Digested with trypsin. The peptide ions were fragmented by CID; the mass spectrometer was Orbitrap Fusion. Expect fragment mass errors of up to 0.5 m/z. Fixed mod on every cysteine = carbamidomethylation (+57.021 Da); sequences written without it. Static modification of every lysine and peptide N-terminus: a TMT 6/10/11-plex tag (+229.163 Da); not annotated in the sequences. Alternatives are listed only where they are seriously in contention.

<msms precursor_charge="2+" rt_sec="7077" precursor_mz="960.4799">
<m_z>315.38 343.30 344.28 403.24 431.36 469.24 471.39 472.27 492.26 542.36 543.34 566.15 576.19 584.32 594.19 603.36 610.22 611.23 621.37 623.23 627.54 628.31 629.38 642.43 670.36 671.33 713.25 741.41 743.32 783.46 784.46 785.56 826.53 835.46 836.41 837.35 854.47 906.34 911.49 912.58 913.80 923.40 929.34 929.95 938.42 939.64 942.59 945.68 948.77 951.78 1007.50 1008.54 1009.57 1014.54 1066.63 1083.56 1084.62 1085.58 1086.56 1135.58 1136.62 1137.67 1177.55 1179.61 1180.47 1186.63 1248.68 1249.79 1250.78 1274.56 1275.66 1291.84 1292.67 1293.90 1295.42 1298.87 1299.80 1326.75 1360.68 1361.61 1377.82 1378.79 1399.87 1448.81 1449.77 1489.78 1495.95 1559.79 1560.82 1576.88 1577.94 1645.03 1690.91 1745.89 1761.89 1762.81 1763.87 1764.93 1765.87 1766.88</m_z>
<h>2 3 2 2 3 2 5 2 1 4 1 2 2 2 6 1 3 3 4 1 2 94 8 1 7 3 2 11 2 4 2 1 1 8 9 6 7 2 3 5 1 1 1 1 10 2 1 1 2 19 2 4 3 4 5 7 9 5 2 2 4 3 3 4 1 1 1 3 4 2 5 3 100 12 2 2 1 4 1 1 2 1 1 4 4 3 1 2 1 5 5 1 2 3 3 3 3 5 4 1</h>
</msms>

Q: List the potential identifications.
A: {"NSYFLCYDPATIAR": "high, 99%"}

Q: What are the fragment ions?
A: 431.36 [b2], 594.19 [b3], 628.31 [y6], 629.38 [y6 13C], 741.41 [b4], 836.41 [b5-H2O], 854.47 [b5], 951.78 [prec-H2O^2], 1014.54 [b6], 1066.63 [y9], 1177.55 [b7], 1179.61 [y10], 1180.47 [y10 13C], 1274.56 [b8-H2O], 1275.66 [b8-NH3], 1292.67 [b8], 1326.75 [y11], 1489.78 [y12], 1576.88 [y13], 1577.94 [y13 13C], 1745.89 [b13]

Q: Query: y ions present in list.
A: y6, y9, y10, y11, y12 and y13.

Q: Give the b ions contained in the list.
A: b2, b3, b4, b5, b6, b7, b8 and b13.

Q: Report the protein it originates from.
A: Phosphoglucomutase (PAPYR_2084, A0ABQ8UQT0), residues 464 to 477.

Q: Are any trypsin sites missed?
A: Zero missed sites.